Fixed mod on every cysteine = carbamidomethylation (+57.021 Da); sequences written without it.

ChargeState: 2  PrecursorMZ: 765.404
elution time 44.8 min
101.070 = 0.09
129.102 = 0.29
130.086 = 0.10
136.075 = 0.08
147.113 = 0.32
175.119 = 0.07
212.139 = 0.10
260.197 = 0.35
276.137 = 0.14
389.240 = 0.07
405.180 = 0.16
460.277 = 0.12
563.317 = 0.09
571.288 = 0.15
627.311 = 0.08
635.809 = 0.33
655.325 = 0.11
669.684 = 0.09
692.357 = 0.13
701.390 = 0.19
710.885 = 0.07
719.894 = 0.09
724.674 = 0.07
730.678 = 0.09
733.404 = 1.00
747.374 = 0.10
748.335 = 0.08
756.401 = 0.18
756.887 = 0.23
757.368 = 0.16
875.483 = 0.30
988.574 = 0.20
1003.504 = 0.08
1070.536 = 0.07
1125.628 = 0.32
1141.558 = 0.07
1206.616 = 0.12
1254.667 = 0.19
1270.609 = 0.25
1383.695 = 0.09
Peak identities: 147.113 y(1), 260.197 y(2), 389.240 y(3), 460.277 y(4), 875.483 y(8), 988.574 y(9), 1125.628 y(10), 563.317 y(10)^2, 1254.667 y(11), 276.137 b(2), 405.180 b(3), 655.325 b(5), 1070.536 b(9), 1141.558 b(10), 571.288 b(10)^2, 1270.609 b(11), 635.809 b(11)^2, 1383.695 b(12), 692.357 b(12)^2, 129.102 y(1)-18, 130.086 y(1)-17, 212.139 b(2)-64, 1206.616 b(11)-64, 733.404 precursor-64^2, 756.401 precursor-18^2, 756.887 precursor-17^2
Match: M(+15.99)KEHLSNTLAEIK
Posterior probability: 0.99
Next best: nothing close
Matched intensity: 80%
Bonds covered: 8 of 12
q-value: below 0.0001
Protein match: 2-amino-3-ketobutyrate coenzyme A ligase (kbl, A0A6N2VYE3)
Protein positions: 5-17

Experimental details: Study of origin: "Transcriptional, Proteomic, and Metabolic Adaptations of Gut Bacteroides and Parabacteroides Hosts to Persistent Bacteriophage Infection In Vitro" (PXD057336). Cleavage enzyme: trypsin. Instrument: Orbitrap Exploris 480, HCD.